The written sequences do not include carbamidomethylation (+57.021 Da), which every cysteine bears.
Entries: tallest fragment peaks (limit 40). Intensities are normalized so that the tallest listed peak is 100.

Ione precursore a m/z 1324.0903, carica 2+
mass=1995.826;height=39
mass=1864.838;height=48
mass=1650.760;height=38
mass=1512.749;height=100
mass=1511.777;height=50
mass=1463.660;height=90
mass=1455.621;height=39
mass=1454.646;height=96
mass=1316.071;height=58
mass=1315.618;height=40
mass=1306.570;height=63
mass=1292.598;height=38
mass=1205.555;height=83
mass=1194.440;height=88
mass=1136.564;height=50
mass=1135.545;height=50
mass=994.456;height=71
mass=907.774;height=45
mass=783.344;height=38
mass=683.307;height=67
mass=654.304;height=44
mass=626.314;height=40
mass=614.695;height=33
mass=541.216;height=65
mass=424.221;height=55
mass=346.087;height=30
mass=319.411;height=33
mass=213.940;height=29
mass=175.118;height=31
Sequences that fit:
- SVCGHLENTSVGNSPNPSSAENSFR, 90%
Calculated monoisotopic mass: 2646.1729 Da
Error: -2.6 ppm
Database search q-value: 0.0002
Source protein: GRAM domain-containing protein 2B (GRAMD2B, Q96HH9)
Position in protein: 212-236
Protein's organism: Homo sapiens
Neutral mass: 2646.166 Da
Order not shown by the fragments: S1-H5, N8-V11, G12-N13, P15-N16, P17-F24
Fragment annotation:
y1: 175.12
b5: 541.22
b6: 654.30
b7: 783.34
y9: 994.46
y11: 1205.56
y12: 1292.60
y14: 1463.66
y18: 1864.84

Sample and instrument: Sample organism: Homo sapiens. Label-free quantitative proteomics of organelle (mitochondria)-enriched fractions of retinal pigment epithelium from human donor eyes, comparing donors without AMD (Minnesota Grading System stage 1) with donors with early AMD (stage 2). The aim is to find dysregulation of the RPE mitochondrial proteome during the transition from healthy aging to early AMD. Conditions of this sample: material: retinal pigment epithelium, organelle-enriched fraction; clinical group: early AMD (Minnesota Grading System stage 2). The digestion used trypsin. Spectra were acquired on Orbitrap Fusion Lumos.